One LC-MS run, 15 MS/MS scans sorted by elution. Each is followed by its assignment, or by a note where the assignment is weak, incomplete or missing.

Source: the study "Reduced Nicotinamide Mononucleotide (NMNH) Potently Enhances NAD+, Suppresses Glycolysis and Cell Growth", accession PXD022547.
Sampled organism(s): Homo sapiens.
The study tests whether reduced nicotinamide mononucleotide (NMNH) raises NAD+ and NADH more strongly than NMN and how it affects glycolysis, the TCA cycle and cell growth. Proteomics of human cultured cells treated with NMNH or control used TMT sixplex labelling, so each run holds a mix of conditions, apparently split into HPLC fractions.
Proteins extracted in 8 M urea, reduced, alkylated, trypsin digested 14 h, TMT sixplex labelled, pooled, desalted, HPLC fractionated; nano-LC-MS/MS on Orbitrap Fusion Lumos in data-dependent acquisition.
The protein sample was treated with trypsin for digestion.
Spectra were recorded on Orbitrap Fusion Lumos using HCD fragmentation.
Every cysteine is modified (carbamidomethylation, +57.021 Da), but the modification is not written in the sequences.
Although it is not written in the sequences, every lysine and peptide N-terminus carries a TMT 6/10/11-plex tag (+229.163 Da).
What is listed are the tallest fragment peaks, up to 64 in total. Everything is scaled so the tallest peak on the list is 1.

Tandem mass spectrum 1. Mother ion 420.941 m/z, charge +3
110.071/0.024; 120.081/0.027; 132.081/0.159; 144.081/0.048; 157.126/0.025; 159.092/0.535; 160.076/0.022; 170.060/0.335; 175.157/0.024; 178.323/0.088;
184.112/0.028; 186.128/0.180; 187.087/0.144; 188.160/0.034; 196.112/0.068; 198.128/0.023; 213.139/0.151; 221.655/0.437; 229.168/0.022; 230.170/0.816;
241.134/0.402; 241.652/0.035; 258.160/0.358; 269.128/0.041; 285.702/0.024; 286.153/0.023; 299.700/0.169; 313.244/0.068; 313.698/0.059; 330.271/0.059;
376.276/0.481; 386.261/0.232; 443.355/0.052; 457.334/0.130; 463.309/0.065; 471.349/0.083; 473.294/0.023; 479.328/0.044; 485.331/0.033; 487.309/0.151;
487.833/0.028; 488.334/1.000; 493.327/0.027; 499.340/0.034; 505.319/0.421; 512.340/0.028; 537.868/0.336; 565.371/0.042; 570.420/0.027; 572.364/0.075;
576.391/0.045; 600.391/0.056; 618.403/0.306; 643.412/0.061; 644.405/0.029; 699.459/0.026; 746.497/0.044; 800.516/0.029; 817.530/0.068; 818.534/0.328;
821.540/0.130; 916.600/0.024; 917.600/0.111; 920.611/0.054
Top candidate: none found

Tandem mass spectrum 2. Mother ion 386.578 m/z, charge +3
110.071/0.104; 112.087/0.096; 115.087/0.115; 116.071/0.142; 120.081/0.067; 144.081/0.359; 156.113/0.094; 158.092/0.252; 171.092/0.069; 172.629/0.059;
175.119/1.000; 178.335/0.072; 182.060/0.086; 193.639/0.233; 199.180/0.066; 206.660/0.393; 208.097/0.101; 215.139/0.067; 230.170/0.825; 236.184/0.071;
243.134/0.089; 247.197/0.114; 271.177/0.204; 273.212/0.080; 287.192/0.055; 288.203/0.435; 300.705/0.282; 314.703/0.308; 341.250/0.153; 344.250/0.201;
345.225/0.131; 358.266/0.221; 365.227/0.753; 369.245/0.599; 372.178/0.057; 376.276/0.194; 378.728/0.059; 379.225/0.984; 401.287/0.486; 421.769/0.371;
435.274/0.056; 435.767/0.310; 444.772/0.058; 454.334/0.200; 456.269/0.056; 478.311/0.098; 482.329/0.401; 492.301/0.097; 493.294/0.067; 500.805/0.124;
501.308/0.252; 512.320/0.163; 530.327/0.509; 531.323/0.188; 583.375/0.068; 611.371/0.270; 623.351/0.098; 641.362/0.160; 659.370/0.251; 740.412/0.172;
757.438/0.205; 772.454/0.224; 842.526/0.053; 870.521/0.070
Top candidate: RLEELLR [very likely]
Mods: only the fixed ones
Cleavages seen: 6 of 6
Fragment matches: 175.119 y1+ | 379.225 b4++ | 230.170 intact tag | 530.327 y4+ | 401.287 y3+ | 288.203 y2+ | 482.329 b2-NH3+ | 435.767 b5++ | 314.703 b3++ | 611.371 b3-NH3+ | 158.092 y1-NH3+ | 659.370 y5+ | 193.639 b1++ | 772.454 y6+ | 757.438 b4+ | 271.177 y2-NH3+ | 740.412 b4-NH3+ | 512.320 y4-H2O+ | 641.362 y5-H2O+ | 492.301 b6++ | 112.087 imm R-NH3 | 243.134 int. LE | 870.521 b5+ | 215.139 int. LE-CO | 372.178 int. LEE | 842.526 a5+

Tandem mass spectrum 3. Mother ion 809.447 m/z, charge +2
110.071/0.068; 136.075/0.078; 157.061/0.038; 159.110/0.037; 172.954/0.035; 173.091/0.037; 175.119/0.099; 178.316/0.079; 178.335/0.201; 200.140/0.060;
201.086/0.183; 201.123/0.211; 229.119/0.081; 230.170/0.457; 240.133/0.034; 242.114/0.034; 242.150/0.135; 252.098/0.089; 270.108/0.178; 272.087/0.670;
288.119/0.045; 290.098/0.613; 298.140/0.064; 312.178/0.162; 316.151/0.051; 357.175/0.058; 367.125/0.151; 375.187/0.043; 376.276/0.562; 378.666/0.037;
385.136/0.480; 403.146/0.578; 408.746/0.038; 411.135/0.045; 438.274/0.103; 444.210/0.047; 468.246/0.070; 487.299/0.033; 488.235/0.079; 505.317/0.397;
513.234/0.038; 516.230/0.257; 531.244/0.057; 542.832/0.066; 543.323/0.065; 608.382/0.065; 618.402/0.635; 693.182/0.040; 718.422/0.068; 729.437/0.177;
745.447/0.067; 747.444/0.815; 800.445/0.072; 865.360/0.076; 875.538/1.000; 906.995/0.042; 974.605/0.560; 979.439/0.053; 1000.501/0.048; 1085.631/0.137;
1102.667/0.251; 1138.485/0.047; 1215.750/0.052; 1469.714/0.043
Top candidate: HFIDEELEK [toss-up]
Fragment matches: 747.444 y4+ | 618.402 y3+ | 376.276 y1+ | 230.170 intact tag | 505.317 y2+ | 729.437 y4-H2O+ | 800.445 precursor-H2O++ | 110.071 imm H | 1000.501 b6+

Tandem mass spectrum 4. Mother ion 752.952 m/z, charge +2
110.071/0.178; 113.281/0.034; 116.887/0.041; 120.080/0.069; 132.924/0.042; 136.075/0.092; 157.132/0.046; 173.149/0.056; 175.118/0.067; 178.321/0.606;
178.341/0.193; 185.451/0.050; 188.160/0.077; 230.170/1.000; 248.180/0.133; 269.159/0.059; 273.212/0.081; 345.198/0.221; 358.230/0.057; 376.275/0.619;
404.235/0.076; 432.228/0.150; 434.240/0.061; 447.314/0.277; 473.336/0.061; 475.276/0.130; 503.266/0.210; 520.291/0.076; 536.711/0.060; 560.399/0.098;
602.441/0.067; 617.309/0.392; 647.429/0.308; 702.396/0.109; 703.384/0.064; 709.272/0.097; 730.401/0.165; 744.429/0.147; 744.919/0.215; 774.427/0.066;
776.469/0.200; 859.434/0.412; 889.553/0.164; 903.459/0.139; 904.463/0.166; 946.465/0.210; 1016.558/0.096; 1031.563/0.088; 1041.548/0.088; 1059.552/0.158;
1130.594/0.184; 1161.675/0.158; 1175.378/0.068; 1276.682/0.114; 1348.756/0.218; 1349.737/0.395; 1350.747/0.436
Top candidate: GAISSEEIIK [toss-up]
Fragment matches: 230.170 intact tag | 376.275 y1+ | 744.429 precursor-NH3++ | 903.459 b7+ | 1016.558 b8+ | 602.441 y3+ | 774.427 b6+ | 358.230 b2+
Looks chimeric with: DSANLESLAK, 2+, precursor 753.43. Ions: 432.228 b2+ | 447.314 y2+ | 503.266 b3+ | 560.399 y3+ | 617.309 b4+ | 647.429 y4+ | 776.469 y5+ | 859.434 b6+ | 889.553 y6+ | 946.465 b7+ | 1059.552 b8+ | 1130.594 b9+ | 1161.675 y9+

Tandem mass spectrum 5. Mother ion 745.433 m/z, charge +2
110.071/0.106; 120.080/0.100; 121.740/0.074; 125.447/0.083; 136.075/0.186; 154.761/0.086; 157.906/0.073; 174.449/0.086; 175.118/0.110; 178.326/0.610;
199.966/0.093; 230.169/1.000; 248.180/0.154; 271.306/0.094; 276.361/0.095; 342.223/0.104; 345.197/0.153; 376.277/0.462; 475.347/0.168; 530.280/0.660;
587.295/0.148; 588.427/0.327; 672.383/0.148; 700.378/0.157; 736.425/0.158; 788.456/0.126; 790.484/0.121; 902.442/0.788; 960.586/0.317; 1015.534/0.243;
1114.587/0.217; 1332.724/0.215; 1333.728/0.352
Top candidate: no reliable match

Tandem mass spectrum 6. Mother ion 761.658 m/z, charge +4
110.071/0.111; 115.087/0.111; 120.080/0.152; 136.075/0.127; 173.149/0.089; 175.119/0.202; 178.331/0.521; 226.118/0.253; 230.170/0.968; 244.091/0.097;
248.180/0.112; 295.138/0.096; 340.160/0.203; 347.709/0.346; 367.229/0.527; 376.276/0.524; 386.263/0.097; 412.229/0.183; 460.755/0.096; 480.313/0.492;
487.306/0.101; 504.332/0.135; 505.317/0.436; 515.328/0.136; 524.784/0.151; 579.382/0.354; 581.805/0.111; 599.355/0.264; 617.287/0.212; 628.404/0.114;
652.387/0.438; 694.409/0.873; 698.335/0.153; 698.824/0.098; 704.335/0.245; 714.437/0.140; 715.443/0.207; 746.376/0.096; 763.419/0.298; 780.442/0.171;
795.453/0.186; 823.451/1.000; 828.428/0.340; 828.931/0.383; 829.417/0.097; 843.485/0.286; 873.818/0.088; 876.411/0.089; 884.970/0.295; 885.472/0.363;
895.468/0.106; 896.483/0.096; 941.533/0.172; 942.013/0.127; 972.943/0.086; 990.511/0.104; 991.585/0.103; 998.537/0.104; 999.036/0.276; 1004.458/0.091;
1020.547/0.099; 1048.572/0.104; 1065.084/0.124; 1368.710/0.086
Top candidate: none found

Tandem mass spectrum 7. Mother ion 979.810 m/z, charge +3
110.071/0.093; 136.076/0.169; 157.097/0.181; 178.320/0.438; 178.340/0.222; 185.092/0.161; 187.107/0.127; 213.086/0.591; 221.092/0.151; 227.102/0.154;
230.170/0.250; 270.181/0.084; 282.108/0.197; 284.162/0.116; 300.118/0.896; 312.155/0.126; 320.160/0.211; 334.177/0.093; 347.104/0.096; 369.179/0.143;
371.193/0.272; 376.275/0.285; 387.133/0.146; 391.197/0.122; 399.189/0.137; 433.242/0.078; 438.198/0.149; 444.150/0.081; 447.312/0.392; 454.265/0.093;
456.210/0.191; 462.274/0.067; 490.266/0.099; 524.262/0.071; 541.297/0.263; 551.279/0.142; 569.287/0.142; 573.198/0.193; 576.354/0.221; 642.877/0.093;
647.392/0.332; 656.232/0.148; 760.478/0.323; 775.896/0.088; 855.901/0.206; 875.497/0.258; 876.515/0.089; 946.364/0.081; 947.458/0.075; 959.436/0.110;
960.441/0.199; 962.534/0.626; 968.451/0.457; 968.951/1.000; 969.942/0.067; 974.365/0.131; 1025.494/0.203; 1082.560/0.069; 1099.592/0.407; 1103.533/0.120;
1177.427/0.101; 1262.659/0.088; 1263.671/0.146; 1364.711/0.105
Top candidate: unknown

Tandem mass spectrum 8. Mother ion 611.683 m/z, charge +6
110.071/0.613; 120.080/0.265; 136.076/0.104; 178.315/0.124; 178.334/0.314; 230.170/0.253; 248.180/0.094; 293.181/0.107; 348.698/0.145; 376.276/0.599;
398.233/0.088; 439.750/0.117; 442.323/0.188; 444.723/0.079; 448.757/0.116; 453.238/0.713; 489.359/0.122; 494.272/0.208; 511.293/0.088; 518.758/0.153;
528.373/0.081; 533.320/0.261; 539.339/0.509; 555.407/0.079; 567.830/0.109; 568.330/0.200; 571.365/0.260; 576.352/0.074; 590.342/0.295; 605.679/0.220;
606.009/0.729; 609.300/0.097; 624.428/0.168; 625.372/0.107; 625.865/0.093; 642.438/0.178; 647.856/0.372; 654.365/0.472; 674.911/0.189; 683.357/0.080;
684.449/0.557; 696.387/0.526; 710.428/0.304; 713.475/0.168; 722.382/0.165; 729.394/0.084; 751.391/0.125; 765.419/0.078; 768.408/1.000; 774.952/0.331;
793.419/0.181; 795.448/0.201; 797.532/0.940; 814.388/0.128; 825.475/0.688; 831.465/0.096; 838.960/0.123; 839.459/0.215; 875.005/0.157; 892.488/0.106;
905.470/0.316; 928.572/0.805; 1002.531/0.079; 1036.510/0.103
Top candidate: unassigned

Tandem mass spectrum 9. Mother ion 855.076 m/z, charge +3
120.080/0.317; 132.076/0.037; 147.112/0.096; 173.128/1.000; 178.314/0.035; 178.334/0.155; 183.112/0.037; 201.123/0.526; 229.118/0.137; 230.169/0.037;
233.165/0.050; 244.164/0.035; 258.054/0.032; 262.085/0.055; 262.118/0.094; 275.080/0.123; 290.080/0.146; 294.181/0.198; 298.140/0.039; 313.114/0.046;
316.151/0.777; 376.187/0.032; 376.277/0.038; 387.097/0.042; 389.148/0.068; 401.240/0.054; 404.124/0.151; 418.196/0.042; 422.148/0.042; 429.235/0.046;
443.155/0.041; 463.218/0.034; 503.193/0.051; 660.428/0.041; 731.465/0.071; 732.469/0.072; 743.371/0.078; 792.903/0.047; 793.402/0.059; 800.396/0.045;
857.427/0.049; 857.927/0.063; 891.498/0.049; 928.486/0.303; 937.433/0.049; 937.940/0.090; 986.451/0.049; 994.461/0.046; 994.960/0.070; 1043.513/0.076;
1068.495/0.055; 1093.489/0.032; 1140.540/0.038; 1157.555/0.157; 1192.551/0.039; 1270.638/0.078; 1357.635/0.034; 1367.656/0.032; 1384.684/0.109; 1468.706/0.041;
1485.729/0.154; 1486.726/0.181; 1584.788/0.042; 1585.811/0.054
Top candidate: unidentified

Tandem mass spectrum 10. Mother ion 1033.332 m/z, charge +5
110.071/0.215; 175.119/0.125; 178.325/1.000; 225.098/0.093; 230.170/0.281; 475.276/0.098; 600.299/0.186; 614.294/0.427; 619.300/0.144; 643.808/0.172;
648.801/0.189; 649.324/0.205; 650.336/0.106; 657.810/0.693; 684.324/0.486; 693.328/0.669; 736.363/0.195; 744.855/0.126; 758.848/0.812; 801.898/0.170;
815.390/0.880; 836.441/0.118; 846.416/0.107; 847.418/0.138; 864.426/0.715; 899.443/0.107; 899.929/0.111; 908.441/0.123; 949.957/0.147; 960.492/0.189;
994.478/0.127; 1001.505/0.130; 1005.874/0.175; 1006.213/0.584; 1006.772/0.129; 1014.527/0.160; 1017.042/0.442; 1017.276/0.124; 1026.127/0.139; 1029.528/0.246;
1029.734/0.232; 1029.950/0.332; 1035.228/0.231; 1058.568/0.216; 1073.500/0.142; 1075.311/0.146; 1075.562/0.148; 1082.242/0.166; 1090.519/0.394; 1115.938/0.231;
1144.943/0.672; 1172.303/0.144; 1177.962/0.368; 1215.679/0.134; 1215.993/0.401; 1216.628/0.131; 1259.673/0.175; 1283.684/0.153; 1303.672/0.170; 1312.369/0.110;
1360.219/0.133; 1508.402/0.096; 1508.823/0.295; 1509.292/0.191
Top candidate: unidentified

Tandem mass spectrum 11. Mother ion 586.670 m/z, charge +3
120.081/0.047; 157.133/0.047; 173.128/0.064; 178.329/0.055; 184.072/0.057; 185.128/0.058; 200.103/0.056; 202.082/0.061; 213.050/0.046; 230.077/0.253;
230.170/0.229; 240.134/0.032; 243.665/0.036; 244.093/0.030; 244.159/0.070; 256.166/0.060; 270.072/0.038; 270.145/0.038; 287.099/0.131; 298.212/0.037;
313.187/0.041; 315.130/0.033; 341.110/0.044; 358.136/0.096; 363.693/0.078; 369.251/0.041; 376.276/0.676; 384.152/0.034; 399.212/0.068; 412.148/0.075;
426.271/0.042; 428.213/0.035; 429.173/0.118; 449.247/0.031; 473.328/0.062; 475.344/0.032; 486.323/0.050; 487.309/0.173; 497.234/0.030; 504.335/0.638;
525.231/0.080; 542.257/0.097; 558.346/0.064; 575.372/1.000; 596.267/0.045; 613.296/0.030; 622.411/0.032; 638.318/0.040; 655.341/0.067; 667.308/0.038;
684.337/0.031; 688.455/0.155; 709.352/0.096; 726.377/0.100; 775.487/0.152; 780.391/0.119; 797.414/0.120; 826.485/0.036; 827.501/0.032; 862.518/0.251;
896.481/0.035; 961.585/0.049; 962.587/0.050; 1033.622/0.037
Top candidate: not identified

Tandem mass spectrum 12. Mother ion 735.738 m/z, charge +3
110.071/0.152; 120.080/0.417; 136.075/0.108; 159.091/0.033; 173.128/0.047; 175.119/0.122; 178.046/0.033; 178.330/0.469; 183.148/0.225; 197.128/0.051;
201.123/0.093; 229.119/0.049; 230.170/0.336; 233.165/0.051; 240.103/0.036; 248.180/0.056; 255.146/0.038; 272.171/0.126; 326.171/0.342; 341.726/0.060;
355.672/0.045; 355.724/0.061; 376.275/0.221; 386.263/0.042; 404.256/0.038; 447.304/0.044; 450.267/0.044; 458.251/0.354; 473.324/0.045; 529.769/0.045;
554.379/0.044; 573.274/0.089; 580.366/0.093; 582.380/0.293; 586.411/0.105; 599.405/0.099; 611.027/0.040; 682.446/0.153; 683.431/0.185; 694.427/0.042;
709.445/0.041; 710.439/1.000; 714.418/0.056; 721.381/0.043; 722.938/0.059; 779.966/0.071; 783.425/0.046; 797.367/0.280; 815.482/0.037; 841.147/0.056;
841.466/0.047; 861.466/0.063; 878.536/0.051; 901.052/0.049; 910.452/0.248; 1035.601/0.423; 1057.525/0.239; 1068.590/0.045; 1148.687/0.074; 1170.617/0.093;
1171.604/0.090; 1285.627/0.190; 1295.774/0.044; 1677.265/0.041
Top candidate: none found

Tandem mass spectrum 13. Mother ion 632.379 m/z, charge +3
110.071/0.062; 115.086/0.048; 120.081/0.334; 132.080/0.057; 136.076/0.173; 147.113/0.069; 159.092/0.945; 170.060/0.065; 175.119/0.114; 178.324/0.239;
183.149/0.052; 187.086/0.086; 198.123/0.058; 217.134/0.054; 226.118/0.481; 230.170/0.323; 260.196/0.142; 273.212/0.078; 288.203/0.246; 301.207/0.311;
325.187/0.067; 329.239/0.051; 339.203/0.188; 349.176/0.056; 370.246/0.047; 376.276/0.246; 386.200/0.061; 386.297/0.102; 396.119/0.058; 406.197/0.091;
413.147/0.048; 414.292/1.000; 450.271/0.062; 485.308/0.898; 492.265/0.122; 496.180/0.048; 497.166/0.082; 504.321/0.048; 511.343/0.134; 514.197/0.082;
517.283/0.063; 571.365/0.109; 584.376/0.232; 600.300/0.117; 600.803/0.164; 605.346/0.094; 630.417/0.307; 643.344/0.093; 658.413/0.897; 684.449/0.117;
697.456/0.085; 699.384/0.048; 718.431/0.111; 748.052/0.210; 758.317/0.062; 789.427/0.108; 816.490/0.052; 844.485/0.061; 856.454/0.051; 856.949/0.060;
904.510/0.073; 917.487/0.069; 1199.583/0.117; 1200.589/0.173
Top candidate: not identified

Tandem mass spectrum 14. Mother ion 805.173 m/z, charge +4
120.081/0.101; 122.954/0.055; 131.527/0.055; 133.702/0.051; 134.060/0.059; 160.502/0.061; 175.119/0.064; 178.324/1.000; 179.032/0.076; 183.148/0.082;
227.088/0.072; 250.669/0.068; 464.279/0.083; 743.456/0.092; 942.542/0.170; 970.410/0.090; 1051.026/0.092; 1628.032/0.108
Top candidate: unknown

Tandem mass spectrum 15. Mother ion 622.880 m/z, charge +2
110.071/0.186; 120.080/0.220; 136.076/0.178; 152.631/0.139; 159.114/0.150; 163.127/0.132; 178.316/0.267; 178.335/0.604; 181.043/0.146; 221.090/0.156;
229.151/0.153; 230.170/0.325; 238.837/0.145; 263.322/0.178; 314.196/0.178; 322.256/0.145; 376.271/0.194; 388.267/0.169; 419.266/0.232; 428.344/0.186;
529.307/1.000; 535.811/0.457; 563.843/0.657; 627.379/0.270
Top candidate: not identified